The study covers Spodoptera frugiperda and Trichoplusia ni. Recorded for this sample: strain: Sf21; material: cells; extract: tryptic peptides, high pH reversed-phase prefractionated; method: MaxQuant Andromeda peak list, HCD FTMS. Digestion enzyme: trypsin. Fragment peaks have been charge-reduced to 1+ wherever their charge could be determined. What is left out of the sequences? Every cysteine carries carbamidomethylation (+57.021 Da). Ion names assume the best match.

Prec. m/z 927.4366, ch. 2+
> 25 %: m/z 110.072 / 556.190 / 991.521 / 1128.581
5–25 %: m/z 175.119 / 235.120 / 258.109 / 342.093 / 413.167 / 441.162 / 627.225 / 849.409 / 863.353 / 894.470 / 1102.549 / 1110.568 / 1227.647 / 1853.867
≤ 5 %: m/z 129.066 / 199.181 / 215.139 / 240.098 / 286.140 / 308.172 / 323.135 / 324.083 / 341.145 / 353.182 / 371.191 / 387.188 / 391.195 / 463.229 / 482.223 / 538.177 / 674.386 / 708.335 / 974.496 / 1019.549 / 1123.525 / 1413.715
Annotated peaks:
ion	m/z
y1 +R	175.119
y3 +SE	391.195
y6 +GLL	674.386
y8 +GY	894.470
y9 +P	991.521
y10 +H	1128.581
y11 +V	1227.647
y13 +DA	1413.715
b3 +EN(-nh3)D	342.093
b4 +V	441.162
b5 +D	556.190
b6 +A	627.225
b8 +VH	863.353
y9-NH3	974.496
y10-H2O	1110.568
b3-H2O	324.083
b5-H2O	538.177
a4	413.167
precursor	1853.867
internal HP	235.120
internal VDA	286.140
internal AVH	308.172
imm H	110.072
Top candidate: EN(-nh3)DVDAVHPGYGLLSER
Chance of being right: 70%
Measured neutral mass: 1852.859 Da